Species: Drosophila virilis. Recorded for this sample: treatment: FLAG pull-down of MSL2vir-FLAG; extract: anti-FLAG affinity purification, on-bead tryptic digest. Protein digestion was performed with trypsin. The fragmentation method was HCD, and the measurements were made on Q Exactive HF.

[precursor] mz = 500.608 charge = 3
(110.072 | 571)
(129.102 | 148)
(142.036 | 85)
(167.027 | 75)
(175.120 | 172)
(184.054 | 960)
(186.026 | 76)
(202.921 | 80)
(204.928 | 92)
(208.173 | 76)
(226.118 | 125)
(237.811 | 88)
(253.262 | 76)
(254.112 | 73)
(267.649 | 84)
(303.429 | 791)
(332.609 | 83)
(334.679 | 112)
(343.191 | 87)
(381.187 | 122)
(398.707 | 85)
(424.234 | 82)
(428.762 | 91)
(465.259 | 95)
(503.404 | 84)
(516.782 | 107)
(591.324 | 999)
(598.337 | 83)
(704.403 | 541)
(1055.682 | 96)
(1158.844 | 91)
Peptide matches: {"HKFASPQLGSGSKR": 0.90}
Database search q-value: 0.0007 | Protein match: Ribosomal RNA processing protein 1 homolog (Dvir\GJ18264, B4M977) | Protein positions: 605-618 | Neutral mass: 1498.802 Da
Peak identities:
591.324	y6
110.072	imm H
704.403	y7
175.120	y1
226.118	internal PQ
334.679	b6++
465.259	y9++
398.707	b7++
267.649	y5++